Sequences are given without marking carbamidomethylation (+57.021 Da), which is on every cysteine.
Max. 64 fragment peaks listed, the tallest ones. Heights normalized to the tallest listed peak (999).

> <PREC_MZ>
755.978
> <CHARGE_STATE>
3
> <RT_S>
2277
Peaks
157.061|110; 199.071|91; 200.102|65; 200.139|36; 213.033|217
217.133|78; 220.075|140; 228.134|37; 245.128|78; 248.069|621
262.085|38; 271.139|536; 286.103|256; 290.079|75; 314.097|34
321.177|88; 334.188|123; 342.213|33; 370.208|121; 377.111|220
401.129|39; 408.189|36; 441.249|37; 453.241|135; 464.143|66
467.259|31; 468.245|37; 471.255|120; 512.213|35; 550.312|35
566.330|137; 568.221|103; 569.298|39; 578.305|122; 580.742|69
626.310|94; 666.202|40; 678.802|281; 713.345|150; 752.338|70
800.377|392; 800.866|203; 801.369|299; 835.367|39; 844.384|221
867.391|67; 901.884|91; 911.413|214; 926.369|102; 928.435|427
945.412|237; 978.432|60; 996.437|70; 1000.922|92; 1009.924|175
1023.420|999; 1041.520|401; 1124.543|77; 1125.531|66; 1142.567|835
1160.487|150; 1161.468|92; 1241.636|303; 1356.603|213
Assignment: SCESN[Deamidated]SPFPVHPGTAECCTK - 99%
Modified residues: deamidation on N5 | Theoretical neutral mass: 2264.9137 Da | Matched intensity: 48% | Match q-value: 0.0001 | Order not fixed by the main ion series: S1-C2, P9-V10, G13-E16, C18-K20
What each peak is: 1023.42 y9, 248.07 b2, 801.37 y14++ isotope, 678.80 y12++, 945.41 y17++, 844.38 y15++, 377.11 b3, 1356.60 y12, 800.87 y14++, 1009.92 y18++, 1160.49 y10, 220.08 a2, 334.19 int. PVH, 578.31 int. PFPVH, 568.22 y4, 926.37 y8, 1000.92 y18-H2O++, 901.88 y16++, 245.13 int. PF, 217.13 int. PF-CO, 290.08 int. CE, 752.34 y13++, 580.74 y10++, 464.14 b4, 666.20 b6, 835.37 y15-H2O++, 262.09 int. CT, 441.25 int. PFPV, 408.19 y3, 512.21 y9++

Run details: The sample was prepared from Homo sapiens. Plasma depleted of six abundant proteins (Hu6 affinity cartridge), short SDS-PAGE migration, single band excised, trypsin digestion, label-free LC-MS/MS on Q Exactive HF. Experimental condition: material: depleted plasma; time: baseline; treatment: none (pre-treatment); clinical group: axial spondyloarthritis, responder. Digestion enzyme: trypsin. Instrument used: Q Exactive HF.